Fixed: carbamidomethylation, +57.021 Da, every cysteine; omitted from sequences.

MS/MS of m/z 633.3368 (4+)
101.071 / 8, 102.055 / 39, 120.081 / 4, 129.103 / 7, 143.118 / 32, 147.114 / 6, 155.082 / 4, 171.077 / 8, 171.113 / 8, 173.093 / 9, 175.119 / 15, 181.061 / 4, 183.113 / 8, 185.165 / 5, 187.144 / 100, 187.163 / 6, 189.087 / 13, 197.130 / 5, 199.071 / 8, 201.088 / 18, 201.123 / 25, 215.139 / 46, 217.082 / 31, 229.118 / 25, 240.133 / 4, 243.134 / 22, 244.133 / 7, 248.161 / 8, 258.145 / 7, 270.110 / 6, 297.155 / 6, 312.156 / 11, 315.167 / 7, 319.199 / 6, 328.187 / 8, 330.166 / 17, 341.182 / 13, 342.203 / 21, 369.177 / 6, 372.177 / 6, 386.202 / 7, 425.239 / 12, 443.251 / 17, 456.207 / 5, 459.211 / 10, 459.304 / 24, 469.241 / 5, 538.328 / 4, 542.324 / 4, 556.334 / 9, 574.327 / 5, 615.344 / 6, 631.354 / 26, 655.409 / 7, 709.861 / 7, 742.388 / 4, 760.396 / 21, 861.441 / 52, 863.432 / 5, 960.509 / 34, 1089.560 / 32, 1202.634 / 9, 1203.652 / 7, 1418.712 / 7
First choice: TLIDLVAESGISELEVTEGDGKVR 98%
Modified residues: none
Formula: C108H184N28O41
Calculated mass: 2529.3174 Da
Matched intensity: 84%
Backbone bonds with an ion: 14 of 23
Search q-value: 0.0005
Order not fixed by the main ion series: T1-L2, I3-D4, A7-I11, S12-E13, G21-V23
Fragment matches: imm. E at 102.055, int VA-CO at 143.118, int VA at 171.113, int AE-CO at 173.093, y_1 at 175.119, int IS-H2O at 183.113, a_2 at 187.144, int ES-CO at 189.087, b_2-H2O at 197.130, int ES-H2O at 199.071, int AE at 201.088, int IS at 201.123, b_2 at 215.139, int ES at 217.082, int ID at 229.118, int SGI-H2O at 240.133, int EL at 243.134, int SGI at 258.145, int ISE-H2O at 312.156, int DLV at 328.187, int ISE at 330.166, int LID at 342.203, int ELE at 372.177, b_4-H2O at 425.239, b_4 at 443.251, int SELE at 459.211, y_4 at 459.304, b_5-H2O at 538.328, b_5 at 556.334, y_5 at 574.327, y_6 at 631.354, b_6 at 655.409, y_13++ at 709.861, y_7-H2O at 742.388, y_7 at 760.396, y_8 at 861.441, y_9 at 960.509, y_10 at 1089.560, y_11 at 1202.634, y_13 at 1418.712

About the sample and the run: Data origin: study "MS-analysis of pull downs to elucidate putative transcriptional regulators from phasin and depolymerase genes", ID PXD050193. Species sampled: Cupriavidus necator H16. Conditions of this sample: strain: Re2058/pCB113 (derived from H16); material: promoter pull-down eluate from crude protein extract; medium: mineral salts medium with canola oil and urea; treatment: promoter DNA pull-down. The sample was digested using trypsin. The peptides were measured on Q Exactive HF. Charge deconvolution was applied to those fragments whose charge was readable.